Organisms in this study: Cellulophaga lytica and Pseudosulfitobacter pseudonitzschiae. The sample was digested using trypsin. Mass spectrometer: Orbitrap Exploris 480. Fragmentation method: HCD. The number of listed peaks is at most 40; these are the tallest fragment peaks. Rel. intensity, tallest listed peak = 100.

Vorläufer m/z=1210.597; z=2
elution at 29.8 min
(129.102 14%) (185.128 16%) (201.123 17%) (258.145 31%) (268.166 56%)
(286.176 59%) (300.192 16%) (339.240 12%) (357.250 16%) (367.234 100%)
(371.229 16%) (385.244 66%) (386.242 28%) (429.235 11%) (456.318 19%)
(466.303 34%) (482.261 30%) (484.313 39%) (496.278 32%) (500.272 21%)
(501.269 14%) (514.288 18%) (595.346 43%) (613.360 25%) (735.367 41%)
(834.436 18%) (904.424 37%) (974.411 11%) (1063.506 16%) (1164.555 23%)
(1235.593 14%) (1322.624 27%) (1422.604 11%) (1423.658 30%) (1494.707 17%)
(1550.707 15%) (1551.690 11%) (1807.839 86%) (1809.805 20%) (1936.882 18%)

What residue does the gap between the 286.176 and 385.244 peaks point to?
They sit 99.068 apart, and that matches valine (V) (residue mass 99.068).

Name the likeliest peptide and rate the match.
ALTVVEPTDATSATNDVSFDKPAA - 99%

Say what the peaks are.
185.13 b2 | 201.12 int TV | 258.15 y3 | 268.17 b3-H2O | 286.18 b3 | 300.19 int TVV | 357.25 a4 | 367.23 b4-H2O | 385.24 b4 | 386.24 y4 | 429.24 int TVVE | 456.32 a5 | 466.30 b5-H2O | 484.31 b5 | 501.27 y5 | 595.35 b6-H2O | 613.36 b6 | 735.37 y7 | 834.44 y8 | 904.42 y18 2+ | 1063.51 y10 | 1164.56 y11 | 1235.59 y12 | 1322.62 y13 | 1494.71 y15 | 1807.84 y18 | 1936.88 y19

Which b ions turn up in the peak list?
b2, b3, b4, b5 and b6.

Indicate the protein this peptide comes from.
Electron transfer flavoprotein subunit beta (Celly_1955, F0RD76, Cellulophaga lytica), residues 199 to 222.